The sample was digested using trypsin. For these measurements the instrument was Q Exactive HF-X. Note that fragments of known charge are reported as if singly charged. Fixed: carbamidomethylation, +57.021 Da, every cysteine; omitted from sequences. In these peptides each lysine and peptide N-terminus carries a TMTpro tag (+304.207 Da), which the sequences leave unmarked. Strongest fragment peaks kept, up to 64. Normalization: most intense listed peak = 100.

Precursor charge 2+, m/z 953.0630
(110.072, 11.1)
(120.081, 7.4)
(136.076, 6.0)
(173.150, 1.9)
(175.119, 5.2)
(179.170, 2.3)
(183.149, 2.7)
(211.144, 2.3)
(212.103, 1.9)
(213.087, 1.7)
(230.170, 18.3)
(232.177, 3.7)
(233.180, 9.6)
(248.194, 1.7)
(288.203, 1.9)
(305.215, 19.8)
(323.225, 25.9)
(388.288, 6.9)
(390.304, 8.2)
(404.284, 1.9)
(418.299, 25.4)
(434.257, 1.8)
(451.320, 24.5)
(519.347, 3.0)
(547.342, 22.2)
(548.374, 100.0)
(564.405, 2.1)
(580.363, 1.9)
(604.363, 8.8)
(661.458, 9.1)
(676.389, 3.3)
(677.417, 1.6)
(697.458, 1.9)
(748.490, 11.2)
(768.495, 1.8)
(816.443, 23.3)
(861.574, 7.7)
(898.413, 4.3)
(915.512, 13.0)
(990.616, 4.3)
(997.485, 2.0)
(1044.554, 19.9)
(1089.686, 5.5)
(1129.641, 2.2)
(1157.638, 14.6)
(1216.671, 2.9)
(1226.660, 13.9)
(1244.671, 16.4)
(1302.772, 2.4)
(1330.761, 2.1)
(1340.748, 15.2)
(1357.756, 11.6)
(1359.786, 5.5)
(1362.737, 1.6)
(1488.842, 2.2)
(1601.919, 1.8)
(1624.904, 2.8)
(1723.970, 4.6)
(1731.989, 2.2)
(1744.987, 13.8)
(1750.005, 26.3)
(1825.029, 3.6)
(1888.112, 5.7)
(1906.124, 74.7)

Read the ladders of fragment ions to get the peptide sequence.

Converting the precursor at m/z 953.0630 (2+) to neutral mass gives 1904.111 Da.

y ions in order from the C-terminus, measured from water plus a proton (19.018):
y1 451.320: +432.302 = K(+304.21)
y2 548.374: +97.054 = P
y3 661.458: +113.084 = L/I
y4 748.490: +87.032 = S
y5 861.574: +113.084 = L/I
y6 990.616: +129.042 = E
y7 1089.686: +99.070 = V
Remaining mass between the last y ion and MH+: 815.43 = a gap (residues unknown)

b ladder from the N-terminus, baseline proton = 1.007:
b1 418.299: +417.292 = L/I with the terminal +304.21
b2 547.342: +129.043 = E
b3 604.363: +57.021 = G
b5 816.443: +212.080 = maybe D + P; order not shown
b6 915.512: +99.069 = V
b7 1044.554: +129.042 = E
b8 1157.638: +113.084 = L/I
b9 1244.671: +87.033 = S
b10 1357.756: +113.085 = L/I
From: last b ion; to: whole peptide (MH+ - H2O); difference: 529.35 = maybe K(+304.21) + P; order not shown

From these steps alone: LEG<gap 212.080>VELSLPK. L stands for leucine or isoleucine, which have the same mass.

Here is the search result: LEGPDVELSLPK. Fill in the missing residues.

212.080 = PD (calculated 212.080)
The whole peptide comes to 1904.112 Da, against 1904.111 measured.

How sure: secure, 99%
Assignments: LP-CO internal at 183.149, LP internal at 211.144, PD internal at 213.087, tag ion at 305.215, a1 at 390.304, b1 at 418.299, y1 at 451.320, a2 at 519.347, b2 at 547.342, y2 at 548.374, b3 at 604.363, y3 at 661.458, y4 at 748.490, b5 at 816.443, y5 at 861.574, b6 at 915.512, y6 at 990.616, b7 at 1044.554, y7 at 1089.686, a8 at 1129.641, b8 at 1157.638, a9 at 1216.671, b9-H2O at 1226.660, b9 at 1244.671, b10 at 1357.756